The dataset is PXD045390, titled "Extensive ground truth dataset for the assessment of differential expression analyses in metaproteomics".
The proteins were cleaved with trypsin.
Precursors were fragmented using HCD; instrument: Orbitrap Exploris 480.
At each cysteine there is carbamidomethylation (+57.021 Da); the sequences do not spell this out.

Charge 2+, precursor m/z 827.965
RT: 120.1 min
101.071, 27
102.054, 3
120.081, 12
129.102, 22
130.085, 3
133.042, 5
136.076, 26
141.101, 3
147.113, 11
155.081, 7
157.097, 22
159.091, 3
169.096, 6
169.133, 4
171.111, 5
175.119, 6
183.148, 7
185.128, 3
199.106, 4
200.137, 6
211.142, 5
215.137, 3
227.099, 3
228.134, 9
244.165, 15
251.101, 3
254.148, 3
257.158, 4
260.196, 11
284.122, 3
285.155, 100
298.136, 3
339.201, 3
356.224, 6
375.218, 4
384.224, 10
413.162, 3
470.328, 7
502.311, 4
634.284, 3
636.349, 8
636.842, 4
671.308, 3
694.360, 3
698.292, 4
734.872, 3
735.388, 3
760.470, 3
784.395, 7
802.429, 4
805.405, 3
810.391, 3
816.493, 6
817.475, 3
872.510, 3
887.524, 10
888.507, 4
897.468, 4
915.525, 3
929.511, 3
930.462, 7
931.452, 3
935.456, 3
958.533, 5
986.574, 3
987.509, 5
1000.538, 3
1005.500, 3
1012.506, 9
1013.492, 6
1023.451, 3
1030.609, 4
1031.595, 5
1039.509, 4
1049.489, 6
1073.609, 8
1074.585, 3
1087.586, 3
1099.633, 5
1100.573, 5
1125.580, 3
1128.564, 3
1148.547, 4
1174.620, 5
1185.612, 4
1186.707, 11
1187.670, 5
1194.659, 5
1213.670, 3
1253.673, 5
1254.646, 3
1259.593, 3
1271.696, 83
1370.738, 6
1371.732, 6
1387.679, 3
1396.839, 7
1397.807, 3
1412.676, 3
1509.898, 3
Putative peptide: GVQVPTWASQLIDLK (almost certain)
Modified residues: none; Calculated monoisotopic mass: 1653.9090 Da; Matched intensity: 47%; Measured neutral mass: 1653.915 Da; Order not shown by the fragments: G1-V2, P5-T6, A8-D13
Assignments: 147.113 y1+, 260.196 y2+, 887.524 y8+, 1073.609 y9+, 1271.696 y11+, 636.349 y11++, 157.097 b2+, 285.155 b3+, 384.224 b4+, 130.085 y1-NH3+, 129.102 a2+, 257.158 a3+, 171.111 internal-PT-CO, 199.106 internal-PT, 200.137 internal-VQ-CO, 228.134 internal-VQ, 101.071 Q immonium, 159.091 W immonium